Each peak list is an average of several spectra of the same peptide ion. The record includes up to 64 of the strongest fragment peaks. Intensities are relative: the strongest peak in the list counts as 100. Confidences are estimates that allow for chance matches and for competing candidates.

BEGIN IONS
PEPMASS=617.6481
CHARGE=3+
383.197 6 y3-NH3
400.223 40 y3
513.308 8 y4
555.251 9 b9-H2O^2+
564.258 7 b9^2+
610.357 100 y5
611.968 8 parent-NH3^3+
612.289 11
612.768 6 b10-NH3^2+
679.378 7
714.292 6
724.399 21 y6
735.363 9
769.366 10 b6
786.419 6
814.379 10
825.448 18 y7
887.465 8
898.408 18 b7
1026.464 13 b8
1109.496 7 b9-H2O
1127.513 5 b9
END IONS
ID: ALWHFNEQTNPIPQR
Posterior probability: 99%
Modified residues: none
Explained intensity: 83%
Backbone bonds with an ion: 7 of 14
Residues the ladder does not order: A1-N6, P13-R15

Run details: Organism of origin: Zea mays. Fragmentation was carried out by CID.